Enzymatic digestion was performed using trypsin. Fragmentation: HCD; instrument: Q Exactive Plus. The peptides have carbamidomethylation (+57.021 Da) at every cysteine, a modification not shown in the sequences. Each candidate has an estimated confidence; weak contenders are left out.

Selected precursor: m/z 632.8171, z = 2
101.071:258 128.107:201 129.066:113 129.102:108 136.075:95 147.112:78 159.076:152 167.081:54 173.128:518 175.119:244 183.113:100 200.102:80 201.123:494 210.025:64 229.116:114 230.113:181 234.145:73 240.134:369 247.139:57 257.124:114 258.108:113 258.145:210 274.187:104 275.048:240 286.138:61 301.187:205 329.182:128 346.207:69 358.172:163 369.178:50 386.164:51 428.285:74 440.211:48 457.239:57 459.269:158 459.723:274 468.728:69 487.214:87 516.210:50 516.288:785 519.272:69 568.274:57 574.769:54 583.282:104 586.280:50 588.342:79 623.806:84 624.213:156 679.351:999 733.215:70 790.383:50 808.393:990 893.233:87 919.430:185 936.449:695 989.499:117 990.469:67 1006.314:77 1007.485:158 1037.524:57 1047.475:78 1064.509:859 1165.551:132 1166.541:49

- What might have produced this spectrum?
  1) VTGAQEYGGQVR (prob. 99%)

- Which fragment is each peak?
  101.071 Q immonium
129.066 int GA
136.075 Y immonium
159.076 int TG
173.128 a2
175.119 y1
183.113 b2-H2O
200.102 int AQ
201.123 b2
230.113 int TGA
240.134 b3-H2O
257.124 int GAQ
258.108 int QE
258.145 b3
274.187 y2
301.187 a4
329.182 b4
358.172 int TGAQ
386.164 int GAQE
440.211 b5-NH3
457.239 b5
459.269 y4
459.723 y8-H2O++
468.728 y8++
516.288 y5
568.274 b6-H2O
574.769 y11-NH3++
583.282 y11++
586.280 b6
623.806 precursor-H2O++
679.351 y6
790.383 y7-H2O
808.393 y7
919.430 y8-NH3
936.449 y8
990.469 y9-NH3
1007.485 y9
1047.475 y10-NH3
1064.509 y10
1165.551 y11

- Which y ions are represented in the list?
  y1, y2, y4, y5, y6, y7, y8, y9, y10 and y11.